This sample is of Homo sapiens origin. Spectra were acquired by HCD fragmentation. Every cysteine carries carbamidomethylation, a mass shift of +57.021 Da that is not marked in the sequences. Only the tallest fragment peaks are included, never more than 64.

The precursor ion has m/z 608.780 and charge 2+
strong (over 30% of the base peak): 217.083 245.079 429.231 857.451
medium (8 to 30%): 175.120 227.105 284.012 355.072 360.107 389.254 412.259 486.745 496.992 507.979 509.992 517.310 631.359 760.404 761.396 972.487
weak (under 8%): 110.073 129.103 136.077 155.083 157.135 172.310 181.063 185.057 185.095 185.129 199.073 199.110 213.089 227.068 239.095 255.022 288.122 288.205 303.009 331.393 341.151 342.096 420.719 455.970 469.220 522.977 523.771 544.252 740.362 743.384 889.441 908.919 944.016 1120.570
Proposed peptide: DEDPENQTLR [0.99]
Formula: C48H77N15O22 | Intensity explained: 72% | Backbone bonds with an ion: 8 of 9 | Protein's organism: Homo sapiens
Explained peaks: 175.12 is y1 +R, 288.21 is y2 +L, 389.25 is y3 +T, 517.31 is y4 +Q, 631.36 is y5 +N, 760.40 is y6 +E, 857.45 is y7 +P, 429.23 is y7(2+), 972.49 is y8 +D, 486.75 is y8(2+), 245.08 is b2 +DE, 360.11 is b3 +D, 420.72 is y7-17(2+), 227.07 is b2-18, 342.10 is b3-18, 217.08 is a2, 185.10 is int(DP-28), 199.11 is int(PE-28), 213.09 is int(DP), 227.11 is int(PE), 341.15 is int(PEN)